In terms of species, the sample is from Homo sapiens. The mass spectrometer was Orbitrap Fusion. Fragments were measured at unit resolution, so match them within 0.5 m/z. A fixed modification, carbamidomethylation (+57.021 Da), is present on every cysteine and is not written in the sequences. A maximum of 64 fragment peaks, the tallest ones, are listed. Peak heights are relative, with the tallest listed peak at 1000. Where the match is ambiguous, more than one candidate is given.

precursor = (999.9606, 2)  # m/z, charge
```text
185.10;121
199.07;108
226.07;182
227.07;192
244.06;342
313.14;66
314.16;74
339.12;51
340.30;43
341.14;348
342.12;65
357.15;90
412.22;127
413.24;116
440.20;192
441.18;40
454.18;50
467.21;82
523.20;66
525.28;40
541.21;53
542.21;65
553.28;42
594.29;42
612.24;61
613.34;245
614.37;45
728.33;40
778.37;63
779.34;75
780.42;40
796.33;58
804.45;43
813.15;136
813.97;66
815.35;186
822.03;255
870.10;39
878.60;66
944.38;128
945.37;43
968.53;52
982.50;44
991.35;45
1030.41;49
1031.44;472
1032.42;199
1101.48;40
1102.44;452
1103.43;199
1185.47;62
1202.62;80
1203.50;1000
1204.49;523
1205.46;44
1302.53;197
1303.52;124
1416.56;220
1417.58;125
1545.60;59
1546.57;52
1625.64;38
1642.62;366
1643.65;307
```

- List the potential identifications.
  ENLPENVTASESDAEVER(+10.01)
Estimated confidence: confident
Alternative assignments: none

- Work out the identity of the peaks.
  185.10 -> y1, 226.07 -> b2-H2O, 227.07 -> b2-NH3, 244.06 -> b2, 314.16 -> y2, 339.12 -> b3-H2O, 357.15 -> b3, 413.24 -> y3, 454.18 -> b4, 525.28 -> y4-NH3, 542.21 -> y4, 613.34 -> y5, 614.37 -> y5 iso1, 728.33 -> y6, 778.37 -> b7-H2O, 779.34 -> b7-NH3, 780.42 -> b7-NH3 iso1, 796.33 -> b7, 815.35 -> y7, 822.03 -> y15++, 878.60 -> y16++, 944.38 -> y8, 945.37 -> y8 iso1, 968.53 -> b9, 1031.44 -> y9, 1032.42 -> y9 iso1, 1102.44 -> y10, 1103.43 -> y10 iso1, 1185.47 -> y11-H2O, 1203.50 -> y11, 1204.49 -> y11 iso1, 1302.53 -> y12, 1303.52 -> y12 iso1, 1416.56 -> y13, 1417.58 -> y13 iso1, 1545.60 -> y14, 1546.57 -> y14 iso1, 1625.64 -> y15-NH3, 1642.62 -> y15, 1643.65 -> y15 iso1

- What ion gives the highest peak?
  The ion observed at m/z 1203.50 is y11. It represents the last 11 residues (TASESDAEVER), charge 1+.

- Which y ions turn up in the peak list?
  y1, y2, y3, y4, y5, y6, y7, y8, y9, y10, y11, y12, y13, y14, y15 and y16.

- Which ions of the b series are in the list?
  b2, b3, b4, b7 and b9.

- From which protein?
  NACHT, LRR and PYD domains-containing protein 2 (NLRP2, Q9NX02), residues 660 to 677.